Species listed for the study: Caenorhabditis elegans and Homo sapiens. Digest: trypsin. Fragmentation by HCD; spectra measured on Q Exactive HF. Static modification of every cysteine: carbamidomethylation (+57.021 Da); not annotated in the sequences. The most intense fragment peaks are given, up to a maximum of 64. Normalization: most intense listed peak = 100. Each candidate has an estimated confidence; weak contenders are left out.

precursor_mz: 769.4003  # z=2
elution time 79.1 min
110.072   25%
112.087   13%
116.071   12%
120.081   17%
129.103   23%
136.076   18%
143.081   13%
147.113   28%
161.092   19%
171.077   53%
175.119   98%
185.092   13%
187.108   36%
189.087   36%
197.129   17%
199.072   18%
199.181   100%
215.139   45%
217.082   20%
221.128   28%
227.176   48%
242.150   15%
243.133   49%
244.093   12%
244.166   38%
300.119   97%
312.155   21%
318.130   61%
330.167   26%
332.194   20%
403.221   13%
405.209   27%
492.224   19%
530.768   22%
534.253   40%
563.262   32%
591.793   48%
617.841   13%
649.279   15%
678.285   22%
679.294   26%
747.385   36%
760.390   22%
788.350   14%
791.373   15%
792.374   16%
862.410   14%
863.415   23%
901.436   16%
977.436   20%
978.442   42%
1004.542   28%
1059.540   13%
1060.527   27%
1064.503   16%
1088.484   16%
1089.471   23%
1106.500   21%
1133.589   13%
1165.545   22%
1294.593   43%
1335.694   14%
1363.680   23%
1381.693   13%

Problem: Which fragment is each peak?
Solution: 175.119 -> y1 +R, 405.209 -> y3 +TE, 534.253 -> y4 +E, 649.279 -> y5 +D, 591.793 -> y9²⁺, 227.176 -> b2 +LI, 1004.542 -> b8, 1133.589 -> b9 +E, 1363.680 -> b11 +TE, 788.350 -> y6-NH3, 901.436 -> y7-NH3, 1064.503 -> y8-NH3, 1165.545 -> y9-NH3, 1294.593 -> y10-NH3, 199.181 -> a2, 760.390 -> prec-H2O²⁺, 112.087 -> Imm-R-NH3, 136.076 -> Imm-Y

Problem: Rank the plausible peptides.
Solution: LIETYIRDETER
Certainty: 0.99
Further peaks fit a co-eluting peptide: TSEIQDALDACNAK (2+, m/z 768.36): 147.113 -> y1, 189.087 -> b2, 318.130 -> b3, 332.194 -> y3, 492.224 -> y4, 563.262 -> y5, 678.285 -> y6, 791.373 -> y7, 862.410 -> y8, 977.436 -> y9